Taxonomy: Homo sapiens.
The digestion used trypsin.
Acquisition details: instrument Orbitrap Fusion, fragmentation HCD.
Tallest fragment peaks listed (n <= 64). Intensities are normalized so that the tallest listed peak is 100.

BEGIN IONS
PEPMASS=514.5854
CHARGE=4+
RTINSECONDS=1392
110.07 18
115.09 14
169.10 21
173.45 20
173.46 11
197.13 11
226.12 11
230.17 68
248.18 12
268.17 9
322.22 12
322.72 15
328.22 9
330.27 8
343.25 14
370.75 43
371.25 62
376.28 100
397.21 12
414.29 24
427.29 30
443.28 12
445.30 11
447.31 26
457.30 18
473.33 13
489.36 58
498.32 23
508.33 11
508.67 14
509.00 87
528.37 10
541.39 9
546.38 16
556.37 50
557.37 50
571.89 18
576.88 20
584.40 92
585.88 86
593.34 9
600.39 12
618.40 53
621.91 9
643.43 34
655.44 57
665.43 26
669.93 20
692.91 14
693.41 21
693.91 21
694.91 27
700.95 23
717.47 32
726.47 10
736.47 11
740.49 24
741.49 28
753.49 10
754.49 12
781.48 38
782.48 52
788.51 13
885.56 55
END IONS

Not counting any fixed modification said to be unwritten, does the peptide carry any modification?
Yes; a TMT 6/10/11-plex tag on the N-terminus, a TMT 6/10/11-plex tag on K8 and a TMT 6/10/11-plex tag on K14.

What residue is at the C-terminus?
K = lysine.

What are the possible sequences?
(tmt)-IAVAAASK(tmt)PAVEIK(tmt), probability 0.99

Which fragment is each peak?
169.10 PA internal | 230.17 tag ion | 268.17 PAV internal | 343.25 b1 | 376.28 y1 | 397.21 PAVE internal | 414.29 b2 | 427.29 SK(tmt)-H2O internal | 443.28 y6 2+ | 445.30 SK(tmt) internal | 489.36 y2 | 576.88 b8-H2O 2+ | 584.40 b4 | 585.88 b8 2+ | 600.39 y3-H2O | 618.40 y3 | 621.91 y7 2+ | 655.44 b5 | 665.43 y8 2+ | 669.93 b10 2+ | 700.95 y9 2+ | 717.47 y4 | 726.47 b6 | 736.47 y10 2+ | 788.51 y5 | 885.56 y6

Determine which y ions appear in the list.
y1, y2, y3, y4, y5, y6, y7, y8, y9 and y10.

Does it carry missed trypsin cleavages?
No.

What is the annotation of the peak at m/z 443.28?
m/z 443.28 is labelled y6 2+, which refers to the last 6 residues (PAVEIK), charge 2+.